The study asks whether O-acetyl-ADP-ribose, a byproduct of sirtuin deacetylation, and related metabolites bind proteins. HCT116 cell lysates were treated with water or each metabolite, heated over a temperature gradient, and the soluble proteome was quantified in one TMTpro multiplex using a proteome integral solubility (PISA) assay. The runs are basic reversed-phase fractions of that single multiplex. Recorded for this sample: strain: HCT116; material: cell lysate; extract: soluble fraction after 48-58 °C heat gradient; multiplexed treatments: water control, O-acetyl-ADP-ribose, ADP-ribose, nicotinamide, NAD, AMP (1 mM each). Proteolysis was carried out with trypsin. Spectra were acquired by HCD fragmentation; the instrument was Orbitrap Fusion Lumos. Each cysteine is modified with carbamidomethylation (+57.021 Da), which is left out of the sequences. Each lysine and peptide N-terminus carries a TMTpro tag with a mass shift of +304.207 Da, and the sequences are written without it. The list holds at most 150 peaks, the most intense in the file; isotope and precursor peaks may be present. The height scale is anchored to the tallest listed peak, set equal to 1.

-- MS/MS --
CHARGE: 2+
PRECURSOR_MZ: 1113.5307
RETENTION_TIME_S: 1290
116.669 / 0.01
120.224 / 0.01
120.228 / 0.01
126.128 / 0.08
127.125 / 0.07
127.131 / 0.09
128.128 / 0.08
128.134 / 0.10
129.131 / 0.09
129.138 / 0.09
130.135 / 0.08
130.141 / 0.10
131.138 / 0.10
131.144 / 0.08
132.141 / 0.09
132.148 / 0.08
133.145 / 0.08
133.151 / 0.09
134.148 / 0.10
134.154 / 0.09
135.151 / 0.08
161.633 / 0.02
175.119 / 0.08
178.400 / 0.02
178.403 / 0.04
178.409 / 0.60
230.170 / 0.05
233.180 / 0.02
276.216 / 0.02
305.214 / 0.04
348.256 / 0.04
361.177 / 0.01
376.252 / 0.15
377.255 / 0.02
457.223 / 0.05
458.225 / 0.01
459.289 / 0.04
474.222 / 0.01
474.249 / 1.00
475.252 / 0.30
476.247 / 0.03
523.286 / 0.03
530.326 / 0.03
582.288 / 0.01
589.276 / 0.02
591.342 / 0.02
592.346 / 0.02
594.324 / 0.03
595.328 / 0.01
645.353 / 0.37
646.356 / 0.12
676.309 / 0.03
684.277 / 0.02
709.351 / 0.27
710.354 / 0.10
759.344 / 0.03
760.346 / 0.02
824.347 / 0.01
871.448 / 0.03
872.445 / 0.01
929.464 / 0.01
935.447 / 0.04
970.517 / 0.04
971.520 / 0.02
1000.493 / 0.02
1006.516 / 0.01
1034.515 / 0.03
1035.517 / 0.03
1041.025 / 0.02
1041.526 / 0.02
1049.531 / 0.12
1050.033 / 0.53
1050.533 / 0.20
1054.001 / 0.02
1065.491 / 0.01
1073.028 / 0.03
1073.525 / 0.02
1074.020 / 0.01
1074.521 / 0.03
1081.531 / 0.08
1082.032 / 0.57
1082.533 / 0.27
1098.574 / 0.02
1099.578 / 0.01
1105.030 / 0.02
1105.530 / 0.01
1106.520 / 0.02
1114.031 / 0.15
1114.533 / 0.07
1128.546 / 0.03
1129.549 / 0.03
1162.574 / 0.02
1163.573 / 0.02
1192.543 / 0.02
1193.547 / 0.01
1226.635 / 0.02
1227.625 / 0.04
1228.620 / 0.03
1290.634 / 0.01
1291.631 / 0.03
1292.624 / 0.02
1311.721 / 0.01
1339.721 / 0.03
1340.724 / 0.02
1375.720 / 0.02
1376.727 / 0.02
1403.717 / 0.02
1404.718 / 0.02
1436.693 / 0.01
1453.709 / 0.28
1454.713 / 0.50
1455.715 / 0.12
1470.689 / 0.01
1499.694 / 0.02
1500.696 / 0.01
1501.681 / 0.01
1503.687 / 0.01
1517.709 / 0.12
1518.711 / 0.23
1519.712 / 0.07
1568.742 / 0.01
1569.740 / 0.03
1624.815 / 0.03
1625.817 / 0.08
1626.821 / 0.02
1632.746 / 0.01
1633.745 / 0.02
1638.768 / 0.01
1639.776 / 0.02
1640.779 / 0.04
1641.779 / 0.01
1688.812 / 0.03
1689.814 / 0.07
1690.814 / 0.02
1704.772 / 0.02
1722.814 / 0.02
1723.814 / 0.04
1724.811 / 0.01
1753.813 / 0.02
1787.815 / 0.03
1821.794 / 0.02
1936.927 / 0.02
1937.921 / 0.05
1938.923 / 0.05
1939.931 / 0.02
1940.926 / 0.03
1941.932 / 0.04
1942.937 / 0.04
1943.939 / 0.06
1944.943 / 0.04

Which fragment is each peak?
y1 +R = 175.119 | y4 +PAM = 474.249 | y5 +D = 589.276 | y6 +S = 676.309 | y10 = 1192.543 | y13 +PEV = 1517.709 | y14 +D = 1632.746 | b1 +A = 376.252 | b2 +M[Oxidation] = 523.286 | b3 +A = 594.324 | b4 +D = 709.351 | b6 +PE = 935.447 | b7 +V = 1034.515 | b8 +Q = 1162.574 | b9 +Q = 1290.634 | b10 +I = 1403.717 | y4-NH3 = 457.223 | y7-CH4SO = 759.344 | y9-CH4SO = 1000.493 | y10-CH4SO = 1128.546 | y13-CH4SO = 1453.709 | y13-H2O = 1499.694 | y14-CH4SO = 1568.742 | y15-CH4SO = 1639.776 | b2-CH4SO = 459.289 | b3-CH4SO = 530.326 | b4-CH4SO = 645.353 | b6-CH4SO = 871.448 | b7-CH4SO = 970.517 | b8-CH4SO = 1098.574 | b9-CH4SO = 1226.635 | b10-CH4SO = 1339.721 | b13-CH4SO = 1688.812 | a1 = 348.256 | a7 = 1006.516 | a10 = 1375.720 | precursor-CH4SO^2 = 1081.531 | internal PEVQQ = 582.288 | intact tag = 305.214 | tag reporter = 126.128 | tag reporter = 127.125 | tag reporter = 127.131 | tag reporter = 128.128 | tag reporter = 128.134 | tag reporter = 129.131 | tag reporter = 129.138 | tag reporter = 130.135 | tag reporter = 130.141 | tag reporter = 131.138 | tag reporter = 131.144 | tag reporter = 132.141 | tag reporter = 132.148 | tag reporter = 133.145 | tag reporter = 133.151 | tag reporter = 134.148 | tag reporter = 134.154 | tag reporter = 135.151 | b1 M+1 = 377.255 | y4-NH3 M+1 = 458.225 | y4 M+1 = 475.252 | b3 M+1 = 595.328 | b4-CH4SO M+1 = 646.356 | b4 M+1 = 710.354 | y7-CH4SO M+1 = 760.346 | b6-CH4SO M+1 = 872.445 | b7-CH4SO M+1 = 971.520 | b7 M+1 = 1035.517 | b8-CH4SO M+1 = 1099.578 | y10-CH4SO M+1 = 1129.549 | b8 M+1 = 1163.573 | y10 M+1 = 1193.547 | b10-CH4SO M+1 = 1340.724 | a10 M+1 = 1376.727 | b10 M+1 = 1404.718 | y13-H2O M+1 = 1500.696 | y14-CH4SO M+1 = 1569.740 | y14 M+1 = 1633.745 | y15-CH4SO M+1 = 1640.779 | y15-CH4SO M+2 = 1641.779

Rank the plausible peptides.
AM[Oxidation]ADPEVQQIM[Oxidation]SDPAMR
Conf.: 0.99
Competing matches: none close

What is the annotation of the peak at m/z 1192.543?
m/z 1192.543, ion y10, the last 10 residues (QQIMSDPAMR), charge 1+.

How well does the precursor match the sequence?
Calc. m/z 1113.5298, error +0.8 ppm.

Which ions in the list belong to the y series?
y1, y4, y5, y6, y10, y13 and y14.